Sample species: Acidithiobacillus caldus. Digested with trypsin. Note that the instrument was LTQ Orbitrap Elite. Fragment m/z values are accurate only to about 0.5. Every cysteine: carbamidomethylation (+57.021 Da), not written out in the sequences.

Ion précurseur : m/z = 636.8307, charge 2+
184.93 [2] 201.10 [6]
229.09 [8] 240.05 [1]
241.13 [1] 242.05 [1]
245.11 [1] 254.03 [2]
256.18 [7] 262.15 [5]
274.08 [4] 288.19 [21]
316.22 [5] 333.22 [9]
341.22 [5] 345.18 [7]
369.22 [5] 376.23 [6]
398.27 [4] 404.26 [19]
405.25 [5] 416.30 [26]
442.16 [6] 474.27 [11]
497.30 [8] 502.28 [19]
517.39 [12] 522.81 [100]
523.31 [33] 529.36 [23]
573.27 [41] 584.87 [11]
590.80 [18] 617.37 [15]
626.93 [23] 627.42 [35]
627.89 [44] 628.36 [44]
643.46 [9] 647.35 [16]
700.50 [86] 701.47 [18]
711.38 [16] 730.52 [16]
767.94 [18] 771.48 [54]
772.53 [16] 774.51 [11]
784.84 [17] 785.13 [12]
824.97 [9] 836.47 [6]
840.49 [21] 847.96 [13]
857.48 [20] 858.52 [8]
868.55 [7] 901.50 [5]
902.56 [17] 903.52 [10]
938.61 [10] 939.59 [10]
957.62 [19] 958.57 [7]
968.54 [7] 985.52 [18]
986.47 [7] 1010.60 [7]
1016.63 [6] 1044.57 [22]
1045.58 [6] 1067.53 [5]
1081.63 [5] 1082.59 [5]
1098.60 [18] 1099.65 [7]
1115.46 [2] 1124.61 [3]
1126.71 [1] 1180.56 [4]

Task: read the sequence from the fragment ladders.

Since the precursor at m/z 636.8307 has charge 2+, its neutral mass is 1271.647 Da.

y-ion ladder, read starting at the C-terminus, from H2O plus a proton (19.018):
y 416.30: +397.28 = a gap of unknown composition
y 529.36: +113.06 = L/I
y 643.46: +114.10 = N
y 700.50: +57.04 = G
y 771.48: +70.98 = A
y 957.62: +186.14 = possibly W, or A + D, or E + G, or S + V
y 1044.57: +86.95 = S
The last y ion falls 228.08 short of MH+, which corresponds to possibly D + L/I, or E + V, or M + P, or N + N

The b-ion series, read from the N-terminus, with a start of 1.007 (one proton):
b2 229.09: +228.08 = possibly D + L/I, or E + V, or M + P, or N + N
b3 316.22: +87.13 = S
b 502.28: +186.06 = possibly W, or A + D, or E + G, or S + V
b 573.27: +70.99 = A
b 857.48: +284.21 = possibly F + H, or H + M(+15.99), or K/Q + R
b 985.52: +128.04 = K/Q
b 1098.60: +113.08 = L/I
Last b ion to MH+ minus water: 156.04 = R

So far the sequence reads [228.08 Da]S[186.06 Da]AGNL(K/Q)LR, with masses in place of the unread parts. I and L are not distinguished.

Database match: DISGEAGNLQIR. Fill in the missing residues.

DI accounts for the 228.08 gap (calc. 228.111).
GE accounts for the 186.06 gap (calc. 186.064).
Peptide mass: 1271.647 Da (calculated).

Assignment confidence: confident, 99%
Assigned peaks: 201.10 is a2, 229.09 is b2, 288.19 is a3 or y2, 316.22 is b3, 345.18 is a4, 398.27 is y3-18, 416.30 is y3, 474.27 is a5, 502.28 is b5, 522.81 is y10^2, 529.36 is y4, 573.27 is b6, 627.89 is p-18^2, 643.46 is y5, 700.50 is y6, 701.47 is y6 M+1, 771.48 is y7, 772.53 is y7 M+1, 840.49 is b9-17, 857.48 is b9, 858.52 is b9 M+1, 939.59 is y9-18, 957.62 is y9, 958.57 is y9 M+1, 968.54 is b10-17, 985.52 is b10, 986.47 is b10 M+1, 1044.57 is y10, 1045.58 is y10 M+1, 1081.63 is b11-17, 1098.60 is b11, 1099.65 is b11 M+1